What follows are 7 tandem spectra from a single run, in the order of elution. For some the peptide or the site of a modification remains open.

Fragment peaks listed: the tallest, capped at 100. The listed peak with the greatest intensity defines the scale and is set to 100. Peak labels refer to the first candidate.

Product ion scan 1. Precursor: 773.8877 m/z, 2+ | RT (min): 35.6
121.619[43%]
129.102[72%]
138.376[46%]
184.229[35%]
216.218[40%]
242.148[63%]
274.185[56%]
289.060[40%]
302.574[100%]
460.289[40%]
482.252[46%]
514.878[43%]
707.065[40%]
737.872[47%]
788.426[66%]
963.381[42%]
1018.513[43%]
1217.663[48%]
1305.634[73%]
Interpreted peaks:
y4: 460.289
y7 +VND: 788.426
y9 +TE: 1018.513
y12 +ASE: 1305.634
b2 +IQ: 242.148
Putative peptide: IQASETEVNDVVSR, 90%
Calculated mass: 1545.7635 Da
Precursor error: -1.7 ppm
Intensity explained: 29%
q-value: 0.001

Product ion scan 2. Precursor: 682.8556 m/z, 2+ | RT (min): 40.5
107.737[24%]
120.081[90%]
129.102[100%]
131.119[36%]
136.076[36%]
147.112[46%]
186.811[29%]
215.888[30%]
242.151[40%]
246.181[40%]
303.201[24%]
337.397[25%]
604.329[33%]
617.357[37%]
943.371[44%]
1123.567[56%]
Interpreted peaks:
y1 +K: 147.112
y2 +V: 246.181
y3 +G: 303.201
y6 +TAE: 604.329
y10: 1123.567
b2 +LQ: 242.151
y1-H2O: 129.102
imm(Y): 136.076
Putative peptide: LQYNEITAEGVK, 90%
Calculated mass: 1363.6983 Da
Precursor error: -1.2 ppm
Intensity explained: 54%
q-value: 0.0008

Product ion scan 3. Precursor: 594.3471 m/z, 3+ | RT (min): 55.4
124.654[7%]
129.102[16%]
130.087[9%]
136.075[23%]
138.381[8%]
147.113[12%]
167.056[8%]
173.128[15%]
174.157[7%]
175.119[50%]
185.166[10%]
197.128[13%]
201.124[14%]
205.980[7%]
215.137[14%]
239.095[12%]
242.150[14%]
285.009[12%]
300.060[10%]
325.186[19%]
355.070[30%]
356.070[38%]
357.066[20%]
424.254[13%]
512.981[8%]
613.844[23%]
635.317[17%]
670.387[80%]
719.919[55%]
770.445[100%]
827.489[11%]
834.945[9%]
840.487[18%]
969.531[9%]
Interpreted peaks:
y1 +R: 175.119
y7: 840.487
y8 +E: 969.531
y10^2+ +TR: 613.844
y11^2+ +I: 670.387
y12^2+ +V: 719.919
y13^2+ +T: 770.445
b3 +GAI: 242.150
b4-H2O: 325.186
b5-H2O: 424.254
internal TV-CO: 173.128
internal IT-H2O: 197.128
internal TV: 201.124
internal IT: 215.137
Putative peptide: GAITVITREPNLIIDR, 90%
Calculated mass: 1780.0207 Da
Precursor error: -0.7 ppm
Intensity explained: 62%
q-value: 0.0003

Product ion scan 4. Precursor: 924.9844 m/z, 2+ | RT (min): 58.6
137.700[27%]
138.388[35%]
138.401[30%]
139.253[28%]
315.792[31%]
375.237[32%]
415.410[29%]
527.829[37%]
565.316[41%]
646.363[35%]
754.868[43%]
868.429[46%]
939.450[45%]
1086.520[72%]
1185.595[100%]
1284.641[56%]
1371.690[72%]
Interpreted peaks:
y3 +SLR: 375.237
y8: 868.429
y9 +A: 939.450
y10 +F: 1086.520
y11 +V: 1185.595
y12 +V: 1284.641
y13 +S: 1371.690
y14^2+ +H: 754.868
b6: 565.316
b7-H2O: 646.363
Putative peptide: IGAVHSVVFAGFSSDSLR, 90%
Calculated mass: 1847.9530 Da
Precursor error: +0.7 ppm
Intensity explained: 71%
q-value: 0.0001

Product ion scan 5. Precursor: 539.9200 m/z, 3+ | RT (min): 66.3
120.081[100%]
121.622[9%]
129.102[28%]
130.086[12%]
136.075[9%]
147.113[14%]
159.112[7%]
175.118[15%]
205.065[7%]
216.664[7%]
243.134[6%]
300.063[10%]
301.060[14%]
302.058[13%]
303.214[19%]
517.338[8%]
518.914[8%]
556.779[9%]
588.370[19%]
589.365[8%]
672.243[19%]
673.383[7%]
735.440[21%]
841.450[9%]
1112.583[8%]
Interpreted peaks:
y1 +K: 147.113
y4 +KLE: 517.338
y5 +A: 588.370
y6 +F: 735.440
y9 +DDF: 1112.583
y9^2+: 556.779
b2 +M(ox)G: 205.065
y1-H2O: 129.102
y1-NH3: 130.086
b7-CH4SO: 672.243
internal LE: 243.134
imm(F): 120.081
Putative peptide: M(ox)GDSVDDFFAKLEK, 90%
Calculated mass: 1616.7392 Da
Precursor error: -0.7 ppm
Intensity explained: 65%
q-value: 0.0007

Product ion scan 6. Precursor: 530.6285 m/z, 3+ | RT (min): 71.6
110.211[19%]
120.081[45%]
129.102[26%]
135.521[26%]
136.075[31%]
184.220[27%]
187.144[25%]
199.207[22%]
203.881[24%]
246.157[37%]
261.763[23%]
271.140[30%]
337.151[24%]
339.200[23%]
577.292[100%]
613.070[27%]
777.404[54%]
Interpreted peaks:
y2 +AR: 246.157
y5 +TTE: 577.292
y7 +SI: 777.404
Putative peptide: EAATLLTLSITTEAR, 60%; none of these, 40%

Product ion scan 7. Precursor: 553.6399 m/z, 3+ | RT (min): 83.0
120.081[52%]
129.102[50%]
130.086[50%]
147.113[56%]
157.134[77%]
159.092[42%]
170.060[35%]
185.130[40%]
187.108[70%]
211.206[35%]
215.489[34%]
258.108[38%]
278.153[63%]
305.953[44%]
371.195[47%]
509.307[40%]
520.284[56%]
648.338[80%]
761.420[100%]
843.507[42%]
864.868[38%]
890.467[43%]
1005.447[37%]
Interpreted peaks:
y1 +K: 147.113
y2 +M: 278.153
y4 +EI: 520.284
y5 +Q: 648.338
y6 +L: 761.420
y7 +E: 890.467
b2 +AI: 185.130
y1-H2O: 129.102
y1-NH3: 130.086
b5-H2O: 509.307
a2: 157.134
internal QE: 258.108
internal ELQ: 371.195
Putative peptide: AIQTIELELQEIMK, 99%
Calculated mass: 1657.8961 Da
Precursor error: +1.1 ppm
Intensity explained: 63%
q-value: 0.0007

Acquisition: Biological source: Aspergillus brasiliensis CBS 101740. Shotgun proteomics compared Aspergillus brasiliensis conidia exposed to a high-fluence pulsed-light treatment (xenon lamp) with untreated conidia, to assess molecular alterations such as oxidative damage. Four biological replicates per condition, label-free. Protease for the digest: trypsin. The data come from Q Exactive HF.